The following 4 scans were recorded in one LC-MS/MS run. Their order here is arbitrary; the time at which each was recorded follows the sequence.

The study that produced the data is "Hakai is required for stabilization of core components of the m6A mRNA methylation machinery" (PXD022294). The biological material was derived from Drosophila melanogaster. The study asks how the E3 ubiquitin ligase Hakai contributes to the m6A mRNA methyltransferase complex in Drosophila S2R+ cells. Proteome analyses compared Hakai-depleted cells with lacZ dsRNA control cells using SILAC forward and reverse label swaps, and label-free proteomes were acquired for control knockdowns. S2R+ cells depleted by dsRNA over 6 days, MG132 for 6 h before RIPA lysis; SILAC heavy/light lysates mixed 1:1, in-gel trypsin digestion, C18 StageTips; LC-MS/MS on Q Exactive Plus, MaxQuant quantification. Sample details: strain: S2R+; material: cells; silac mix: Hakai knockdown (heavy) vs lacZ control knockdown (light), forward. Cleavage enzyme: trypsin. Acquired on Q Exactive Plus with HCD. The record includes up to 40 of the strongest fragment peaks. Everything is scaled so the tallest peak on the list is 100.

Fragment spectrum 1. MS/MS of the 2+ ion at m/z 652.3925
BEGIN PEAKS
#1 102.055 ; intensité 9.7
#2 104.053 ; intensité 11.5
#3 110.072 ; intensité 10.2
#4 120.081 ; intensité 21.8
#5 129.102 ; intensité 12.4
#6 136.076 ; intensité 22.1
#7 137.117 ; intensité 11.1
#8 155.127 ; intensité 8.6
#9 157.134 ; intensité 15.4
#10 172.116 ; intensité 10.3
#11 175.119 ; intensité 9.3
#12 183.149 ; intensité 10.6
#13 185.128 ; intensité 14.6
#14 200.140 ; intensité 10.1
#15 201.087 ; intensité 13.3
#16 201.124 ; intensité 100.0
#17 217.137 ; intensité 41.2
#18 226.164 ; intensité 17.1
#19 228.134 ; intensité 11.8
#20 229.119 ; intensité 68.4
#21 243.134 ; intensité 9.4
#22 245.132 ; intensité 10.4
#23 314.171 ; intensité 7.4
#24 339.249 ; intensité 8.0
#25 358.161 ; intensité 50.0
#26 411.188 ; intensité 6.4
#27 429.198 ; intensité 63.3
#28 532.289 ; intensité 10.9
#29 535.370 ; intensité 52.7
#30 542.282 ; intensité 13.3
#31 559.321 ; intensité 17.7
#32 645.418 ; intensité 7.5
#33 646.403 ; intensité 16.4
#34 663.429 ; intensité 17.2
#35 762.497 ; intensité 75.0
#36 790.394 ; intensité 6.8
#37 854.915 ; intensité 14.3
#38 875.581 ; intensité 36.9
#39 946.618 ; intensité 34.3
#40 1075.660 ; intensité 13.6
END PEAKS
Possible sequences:
  DLEAIVQPVIAK[Label:13C(6)15N(2)] (very high)
Matched peaks:
102.055,immonium E
137.117,y1-18
155.127,y1
157.134,int AI-28
185.128,int AI
200.140,int VQ-28
201.087,int EA
201.124,a2
226.164,y2
228.134,int VQ
229.119,b2
243.134,int LE
314.171,int LEA
339.249,y3
358.161,b3
411.188,b4-18
429.198,b4
535.370,y5
542.282,b5
646.403,y6-17
663.429,y6
762.497,y7
875.581,y8
946.618,y9
1075.660,y10
RT (min): 116.6

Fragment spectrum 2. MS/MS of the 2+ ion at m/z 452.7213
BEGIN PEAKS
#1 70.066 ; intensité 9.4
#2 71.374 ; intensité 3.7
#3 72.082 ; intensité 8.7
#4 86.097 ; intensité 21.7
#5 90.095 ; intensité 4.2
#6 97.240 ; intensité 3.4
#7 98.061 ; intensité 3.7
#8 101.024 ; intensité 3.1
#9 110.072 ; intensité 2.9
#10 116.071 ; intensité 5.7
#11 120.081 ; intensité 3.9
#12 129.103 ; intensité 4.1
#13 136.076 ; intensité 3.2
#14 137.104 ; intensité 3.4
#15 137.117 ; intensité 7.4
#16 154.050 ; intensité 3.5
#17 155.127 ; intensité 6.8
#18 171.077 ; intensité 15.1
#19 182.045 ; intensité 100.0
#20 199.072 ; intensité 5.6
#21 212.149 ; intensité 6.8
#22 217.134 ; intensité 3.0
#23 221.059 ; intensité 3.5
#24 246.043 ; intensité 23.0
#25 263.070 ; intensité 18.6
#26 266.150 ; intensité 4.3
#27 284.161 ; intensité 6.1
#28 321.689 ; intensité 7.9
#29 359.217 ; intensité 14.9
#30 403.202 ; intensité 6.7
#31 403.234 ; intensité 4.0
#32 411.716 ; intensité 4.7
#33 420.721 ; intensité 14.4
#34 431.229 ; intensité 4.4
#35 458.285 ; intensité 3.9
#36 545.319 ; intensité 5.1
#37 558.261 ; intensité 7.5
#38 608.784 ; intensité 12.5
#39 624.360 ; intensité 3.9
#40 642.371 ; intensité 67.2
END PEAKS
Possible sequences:
  DM[Oxidation]PSVFGK[Label:13C(6)15N(2)] (very high)
Matched peaks:
70.066,immonium P
72.082,immonium V
120.081,immonium F
137.117,y1-18
155.127,y1
199.072,b2-64
212.149,y2
263.070,b2
266.150,int PSV-18
284.161,int PSV
321.689,y6^2
359.217,y3
420.721,precursor-64^2
431.229,int PSVF
458.285,y4
545.319,y5
624.360,y6-18
642.371,y6
RT (min): 45.3

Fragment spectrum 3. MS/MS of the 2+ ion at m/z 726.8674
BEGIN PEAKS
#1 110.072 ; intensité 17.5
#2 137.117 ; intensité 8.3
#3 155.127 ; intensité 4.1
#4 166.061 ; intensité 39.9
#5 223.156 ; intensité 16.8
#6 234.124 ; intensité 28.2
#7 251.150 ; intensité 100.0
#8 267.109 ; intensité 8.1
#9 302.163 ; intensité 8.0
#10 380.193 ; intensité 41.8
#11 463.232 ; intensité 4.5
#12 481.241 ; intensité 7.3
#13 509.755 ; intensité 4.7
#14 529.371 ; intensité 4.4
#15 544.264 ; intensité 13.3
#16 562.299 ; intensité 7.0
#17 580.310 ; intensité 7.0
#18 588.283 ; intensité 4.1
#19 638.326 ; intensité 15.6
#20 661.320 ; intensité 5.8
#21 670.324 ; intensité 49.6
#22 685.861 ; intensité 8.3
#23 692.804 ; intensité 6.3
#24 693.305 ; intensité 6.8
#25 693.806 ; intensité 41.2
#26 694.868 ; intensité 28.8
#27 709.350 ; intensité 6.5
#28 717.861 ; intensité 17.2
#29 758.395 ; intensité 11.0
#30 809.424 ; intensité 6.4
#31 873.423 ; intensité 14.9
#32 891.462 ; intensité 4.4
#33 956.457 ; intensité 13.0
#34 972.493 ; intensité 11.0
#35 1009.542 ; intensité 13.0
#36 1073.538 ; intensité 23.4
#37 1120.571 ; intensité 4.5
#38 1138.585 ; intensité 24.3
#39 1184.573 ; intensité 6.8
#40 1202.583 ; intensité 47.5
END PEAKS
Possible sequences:
  IHETVDTINQM[Oxidation]K[Label:13C(6)15N(2)] (very high)
Matched peaks:
110.072,immonium H
137.117,y1-18
155.127,y1
223.156,a2
251.150,b2
267.109,int HE
302.163,y2
380.193,b3
463.232,b4-18
481.241,b4
544.264,y4
562.299,b5-18
580.310,b5
638.326,y11-64^2
661.320,y11-18^2
670.324,y11^2
694.868,precursor-64^2
717.861,precursor-18^2
758.395,y6
809.424,y7-64
873.423,y7
891.462,b8-18
972.493,y8
1009.542,y9-64
1073.538,y9
1138.585,y10-64
1184.573,y10-18
1202.583,y10
RT (min): 30.5

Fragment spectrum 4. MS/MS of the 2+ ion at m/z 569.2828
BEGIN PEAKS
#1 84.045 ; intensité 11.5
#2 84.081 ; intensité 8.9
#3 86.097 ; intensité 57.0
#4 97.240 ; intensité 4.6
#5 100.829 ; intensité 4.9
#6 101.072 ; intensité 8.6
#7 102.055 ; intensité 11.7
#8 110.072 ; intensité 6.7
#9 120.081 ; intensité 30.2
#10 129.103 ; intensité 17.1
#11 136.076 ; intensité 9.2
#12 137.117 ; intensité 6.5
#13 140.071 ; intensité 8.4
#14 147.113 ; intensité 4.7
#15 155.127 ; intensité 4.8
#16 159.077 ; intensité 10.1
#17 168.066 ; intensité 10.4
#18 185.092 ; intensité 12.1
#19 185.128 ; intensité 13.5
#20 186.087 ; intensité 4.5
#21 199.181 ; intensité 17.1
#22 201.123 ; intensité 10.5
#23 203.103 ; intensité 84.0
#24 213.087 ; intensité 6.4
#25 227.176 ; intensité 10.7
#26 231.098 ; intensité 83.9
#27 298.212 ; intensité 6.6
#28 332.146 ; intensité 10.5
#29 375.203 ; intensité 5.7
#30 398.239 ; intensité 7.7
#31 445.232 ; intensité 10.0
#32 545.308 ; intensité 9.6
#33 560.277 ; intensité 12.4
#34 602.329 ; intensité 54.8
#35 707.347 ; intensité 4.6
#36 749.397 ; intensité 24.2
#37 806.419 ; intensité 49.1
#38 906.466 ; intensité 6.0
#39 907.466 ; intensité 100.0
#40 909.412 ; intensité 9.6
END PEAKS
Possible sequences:
  TETGFGFNVR[Label:13C(6)15N(4)] (very high)
Matched peaks:
84.045,immonium E-18
102.055,immonium E
120.081,immonium F
159.077,int TG
185.128,y1
203.103,a2
213.087,b2-18
231.098,b2
332.146,b3
375.203,y6^2
398.239,y3
445.232,y8-18^2
545.308,y4
560.277,precursor-18^2
602.329,y5
749.397,y6
806.419,y7
907.466,y8
RT (min): 76.6